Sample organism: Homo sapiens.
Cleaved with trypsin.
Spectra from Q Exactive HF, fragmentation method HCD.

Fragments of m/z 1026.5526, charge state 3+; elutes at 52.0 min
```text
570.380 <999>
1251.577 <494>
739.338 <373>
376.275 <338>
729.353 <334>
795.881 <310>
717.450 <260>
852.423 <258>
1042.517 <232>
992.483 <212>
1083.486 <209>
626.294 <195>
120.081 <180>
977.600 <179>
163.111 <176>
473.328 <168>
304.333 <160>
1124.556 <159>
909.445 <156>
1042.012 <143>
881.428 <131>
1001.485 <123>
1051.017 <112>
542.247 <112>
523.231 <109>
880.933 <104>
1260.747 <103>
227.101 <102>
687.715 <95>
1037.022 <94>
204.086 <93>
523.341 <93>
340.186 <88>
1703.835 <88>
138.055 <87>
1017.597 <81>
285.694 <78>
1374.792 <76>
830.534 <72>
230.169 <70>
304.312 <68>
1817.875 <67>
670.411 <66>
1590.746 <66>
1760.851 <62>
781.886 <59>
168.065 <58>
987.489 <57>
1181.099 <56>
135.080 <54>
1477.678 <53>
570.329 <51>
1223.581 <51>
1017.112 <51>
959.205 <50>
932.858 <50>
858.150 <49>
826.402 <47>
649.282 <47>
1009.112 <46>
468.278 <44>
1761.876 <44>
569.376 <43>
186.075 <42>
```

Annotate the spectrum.
mz,ion
376.275,y1 +K[TMT6plex]
473.328,y2 +P
570.380,y3 +P
285.694,y3(2+)
717.450,y4 +F
830.534,y5 +L
977.600,y6 +F
1260.747,y9 +PSV
1374.792,y11 +GG
468.278,b2 +[TMT6plex]-TH
729.353,b4 +TC[Carbamidomethyl]
826.402,b5 +P
1083.486,b7 +PC[Carbamidomethyl]
542.247,b7(2+)
1251.577,b9 +PA
626.294,b9(2+)
1477.678,b11 +PE
739.338,b11(2+)
1590.746,b12 +L
795.881,b12(2+)
1703.835,b13 +L
852.423,b13(2+)
1760.851,b14 +G
880.933,b14(2+)
1817.875,b15 +G
909.445,b15(2+)
1001.485,b17(2+) +PS
1051.017,b18(2+) +V
1124.556,b19(2+) +F
1181.099,b20(2+) +L
992.483,b17-H2O(2+)
1042.012,b18-H2O(2+)
1223.581,a9
227.101,internal PE
340.186,internal PEL
523.231,internal PPC[Carbamidomethyl]PA
120.081,F immonium
230.169,whole tag
881.428,b14(2+) iso1
1042.517,b18-H2O(2+) iso1

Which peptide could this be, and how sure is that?
[TMT6plex]-THTC[Carbamidomethyl]PPC[Carbamidomethyl]PAPELLGGPSVFLFPPK[TMT6plex]
Assignment confidence: secure, 99%

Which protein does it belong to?
Immunoglobulin gamma-1 heavy chain (P0DOX5), residues 225 to 248; the same sequence is also encoded elsewhere (other genes: 1).

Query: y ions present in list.
y1, y2, y3, y4, y5, y6, y9 and y11.

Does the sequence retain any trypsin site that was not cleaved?
Zero missed sites.

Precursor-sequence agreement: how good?
Theory gives m/z 1026.5501; the error is then +2.5 ppm.